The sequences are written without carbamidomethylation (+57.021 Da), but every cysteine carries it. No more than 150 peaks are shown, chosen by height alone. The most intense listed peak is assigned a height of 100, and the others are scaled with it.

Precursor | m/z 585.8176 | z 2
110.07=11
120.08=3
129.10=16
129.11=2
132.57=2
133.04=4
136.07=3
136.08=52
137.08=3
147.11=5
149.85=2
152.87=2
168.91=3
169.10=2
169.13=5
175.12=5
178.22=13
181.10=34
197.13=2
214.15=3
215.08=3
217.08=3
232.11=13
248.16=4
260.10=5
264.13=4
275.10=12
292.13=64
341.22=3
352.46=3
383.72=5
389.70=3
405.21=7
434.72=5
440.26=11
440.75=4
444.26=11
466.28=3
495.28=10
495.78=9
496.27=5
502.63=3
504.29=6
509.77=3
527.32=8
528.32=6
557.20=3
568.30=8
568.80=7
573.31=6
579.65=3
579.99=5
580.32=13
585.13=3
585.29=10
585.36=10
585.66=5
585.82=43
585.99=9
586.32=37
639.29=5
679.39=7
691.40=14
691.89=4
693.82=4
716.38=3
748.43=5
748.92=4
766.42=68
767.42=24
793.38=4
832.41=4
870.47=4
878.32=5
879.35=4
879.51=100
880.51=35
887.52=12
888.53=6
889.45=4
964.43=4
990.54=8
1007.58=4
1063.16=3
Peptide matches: {"YQISVNKYR": 0.99}
Calculated monoisotopic mass: 1169.6193 Da
Precursor error: +1.1 ppm
Bond coverage: 7 of 8
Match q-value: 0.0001
Neutral mass: 1169.621 Da
Residues the ladder does not order: K7-Y8
Explained peaks: 136.08: Imm-Y, 137.08: Imm-Y isotope, 175.12: y1, 264.13: a2, 275.10: b2-NH3, 292.13: b2, 383.72: y6^2, 405.21: b3, 440.26: y7^2, 466.28: y3, 495.28: y8-H2O^2, 495.78: y8-NH3^2, 504.29: y8^2, 573.31: b5-H2O, 580.32: y4, 585.82: p^2, 586.32: p^2 isotope, 679.39: y5, 766.42: y6, 767.42: y6 isotope, 879.51: y7, 880.51: y7 isotope, 990.54: y8-NH3

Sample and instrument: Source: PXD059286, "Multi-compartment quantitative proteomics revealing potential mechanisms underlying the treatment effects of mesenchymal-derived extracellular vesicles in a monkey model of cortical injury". Sample species: Macaca mulatta. Sample conditions: material: depleted plasma; health: cortical injury of primary motor cortex; time: 14 days after injury (before second infusion). The peptides result from digestion with trypsin. Instrument: Orbitrap Fusion Lumos, HCD.